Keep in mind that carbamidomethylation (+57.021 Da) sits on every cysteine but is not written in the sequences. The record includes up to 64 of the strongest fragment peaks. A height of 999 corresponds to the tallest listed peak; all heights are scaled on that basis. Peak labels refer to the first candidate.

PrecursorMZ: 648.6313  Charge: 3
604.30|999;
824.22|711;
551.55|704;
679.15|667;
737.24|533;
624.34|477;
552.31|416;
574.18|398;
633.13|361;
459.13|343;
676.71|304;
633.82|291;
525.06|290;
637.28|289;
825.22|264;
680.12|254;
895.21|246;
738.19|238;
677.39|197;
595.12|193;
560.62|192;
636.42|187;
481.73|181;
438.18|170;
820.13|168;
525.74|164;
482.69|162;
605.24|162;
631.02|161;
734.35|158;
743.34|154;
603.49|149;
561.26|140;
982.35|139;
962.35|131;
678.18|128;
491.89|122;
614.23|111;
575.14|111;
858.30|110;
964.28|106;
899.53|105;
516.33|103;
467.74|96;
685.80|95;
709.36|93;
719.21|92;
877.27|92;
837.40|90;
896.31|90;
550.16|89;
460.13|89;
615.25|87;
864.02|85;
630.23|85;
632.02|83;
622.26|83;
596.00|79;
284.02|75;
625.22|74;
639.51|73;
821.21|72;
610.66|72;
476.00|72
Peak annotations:
y5	459.13
y6	574.18
y7	737.24
y8	824.22
y9	895.21
y10	982.35
y10^2	491.89
y12^2	633.13
b5	550.16
b6	679.15
b8	962.35
b8^2	481.73
b9^2	525.06
b10^2	560.62
b11^2	604.30
b12^2	685.80
b13^2	743.34
b15^2	820.13
b16^2	864.02
b17^2	899.53
y7-H2O	719.21
b12-H2O^2	676.71
b13-H2O^2	734.35
y5+i	460.13
y6+i	575.14
b6+i	680.12
y7+i	738.19
y8+i	825.22
y9+i	896.31
Shortlist:
  HDPSLQ(+0.98)PWSASYDPGSAK: probable
Formula: C86H122N22O30 | Calculated mass: 1942.8697 Da | Precursor mass error: +1.2 ppm | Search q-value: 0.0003 | Precursor neutral mass: 1942.872 Da

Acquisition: Proteolysis was carried out with trypsin. Method used for fragmentation: CID. Expect fragment mass errors of up to 0.5 m/z.